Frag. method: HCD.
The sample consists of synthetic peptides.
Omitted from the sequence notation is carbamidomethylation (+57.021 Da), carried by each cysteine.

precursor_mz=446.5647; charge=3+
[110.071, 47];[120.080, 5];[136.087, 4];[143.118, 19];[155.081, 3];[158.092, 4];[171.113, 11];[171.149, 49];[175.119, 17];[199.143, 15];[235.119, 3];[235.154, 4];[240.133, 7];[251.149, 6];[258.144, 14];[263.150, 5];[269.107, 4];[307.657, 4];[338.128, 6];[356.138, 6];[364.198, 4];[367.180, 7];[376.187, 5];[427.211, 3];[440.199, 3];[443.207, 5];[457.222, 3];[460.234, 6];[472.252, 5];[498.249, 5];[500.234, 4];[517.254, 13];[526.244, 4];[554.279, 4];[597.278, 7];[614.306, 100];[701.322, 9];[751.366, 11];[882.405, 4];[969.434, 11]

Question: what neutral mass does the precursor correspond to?
The neutral mass is 1336.672 Da, from (m/z − 1.00728) × 3.

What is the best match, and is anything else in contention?
1. VVAVSMHPGPGMR: very strong, 99%

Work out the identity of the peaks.
110.071: H immonium | 143.118: int. VA-CO | 155.081: int. PG | 158.092: y_1-NH3 | 171.113: int. VA | 171.149: a_2 | 175.119: y_1 | 199.143: b_2 | 235.119: int. HP | 240.133: int. AVS-H2O | 258.144: int. AVS | 269.107: int. MH | 307.657: y_6 2+ | 338.128: int. SMH-H2O | 356.138: int. SMH | 376.187: y_7 2+ | 440.199: int. PGPGM | 443.207: y_4-NH3 | 460.234: y_4 | 517.254: y_5 | 526.244: y_10-NH3 2+ | 597.278: y_6-NH3 | 614.306: y_6 | 751.366: y_7 | 882.405: y_8 | 969.434: y_9

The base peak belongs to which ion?
The peak at m/z 614.306 belongs to y_6, i.e. the last 6 residues (PGPGMR), charge 1+.

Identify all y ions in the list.
y1, y4, y5, y6, y7, y8 and y9.